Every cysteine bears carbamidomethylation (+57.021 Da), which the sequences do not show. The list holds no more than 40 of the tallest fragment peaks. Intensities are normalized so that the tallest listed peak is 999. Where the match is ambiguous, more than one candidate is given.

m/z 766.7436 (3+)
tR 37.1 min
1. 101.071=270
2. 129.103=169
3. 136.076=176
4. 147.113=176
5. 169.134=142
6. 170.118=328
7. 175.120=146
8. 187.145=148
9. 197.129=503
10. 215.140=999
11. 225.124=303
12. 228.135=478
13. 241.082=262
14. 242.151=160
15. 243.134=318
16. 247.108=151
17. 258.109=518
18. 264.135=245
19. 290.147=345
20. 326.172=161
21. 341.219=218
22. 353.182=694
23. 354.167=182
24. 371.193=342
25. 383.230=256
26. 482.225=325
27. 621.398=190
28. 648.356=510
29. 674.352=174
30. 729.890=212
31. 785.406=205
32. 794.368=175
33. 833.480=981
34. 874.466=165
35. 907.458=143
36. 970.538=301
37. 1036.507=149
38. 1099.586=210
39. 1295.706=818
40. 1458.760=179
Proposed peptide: ELQELVQYPVEHPDK(+86.04)FLK (strong)
Modifications: hydroxyisobutyrylation on K15; Bonds covered: 9 of 17; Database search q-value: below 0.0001; From protein: Transitional endoplasmic reticulum ATPase (Vcp, Q01853); Protein positions: 488-505; Precursor neutral mass: 2297.209 Da
Identified fragments: 101.071 = immonium Q; 129.103 = y1-H2O; 136.076 = immonium Y; 147.113 = y1; 169.134 = int PV-CO; 197.129 = int PV; 215.140 = a2; 225.124 = b2-H2O; 228.135 = int VQ; 242.151 = int LQ; 243.134 = b2; 258.109 = int QE; 326.172 = int PVE; 341.219 = int LVQ; 353.182 = b3-H2O; 354.167 = b3-NH3; 371.193 = b3; 482.225 = b4-H2O; 621.398 = y4; 648.356 = y10^2+; 729.890 = y11^2+; 785.406 = y12-NH3^2+; 833.480 = y6; 970.538 = y7; 1099.586 = y8; 1295.706 = y10; 1458.760 = y11

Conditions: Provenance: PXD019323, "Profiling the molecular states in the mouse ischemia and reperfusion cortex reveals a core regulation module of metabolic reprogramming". The specimen is from Mus musculus. Digestion was done with trypsin. Setup: Q Exactive Plus, HCD.